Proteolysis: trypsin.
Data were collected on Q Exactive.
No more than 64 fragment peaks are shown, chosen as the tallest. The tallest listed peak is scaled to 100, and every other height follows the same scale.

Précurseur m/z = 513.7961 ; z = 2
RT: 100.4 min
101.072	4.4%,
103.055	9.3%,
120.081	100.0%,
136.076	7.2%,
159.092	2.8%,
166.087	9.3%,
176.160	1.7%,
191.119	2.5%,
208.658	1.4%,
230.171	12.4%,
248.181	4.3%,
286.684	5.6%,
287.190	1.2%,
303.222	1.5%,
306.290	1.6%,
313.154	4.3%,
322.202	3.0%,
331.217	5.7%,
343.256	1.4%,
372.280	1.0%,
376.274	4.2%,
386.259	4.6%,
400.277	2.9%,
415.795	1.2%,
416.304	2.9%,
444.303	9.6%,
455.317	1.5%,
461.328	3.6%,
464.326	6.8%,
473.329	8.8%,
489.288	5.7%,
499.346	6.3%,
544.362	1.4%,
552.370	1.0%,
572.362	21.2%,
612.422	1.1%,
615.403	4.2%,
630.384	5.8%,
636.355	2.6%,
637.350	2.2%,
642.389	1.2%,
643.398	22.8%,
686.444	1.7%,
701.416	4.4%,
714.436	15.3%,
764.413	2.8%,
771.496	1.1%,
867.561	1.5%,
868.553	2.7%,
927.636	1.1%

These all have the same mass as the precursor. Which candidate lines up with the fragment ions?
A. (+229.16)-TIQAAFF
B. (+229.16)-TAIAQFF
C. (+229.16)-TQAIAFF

Final answer: A, (+229.16)-TIQAAFF. How many b and y ions does each candidate match? 7 for A, 4 for B and 5 for C.

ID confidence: firm, 99%
Peak labels: Imm-Q 101.072; Imm-F 120.081; y1 166.087; tag ion 230.171; a1 303.222; y2 313.154; b1 331.217; a2 416.304; b2 444.303; a3 544.362; b3 572.362; a4 615.403; b4 643.398; a5 686.444; b5 714.436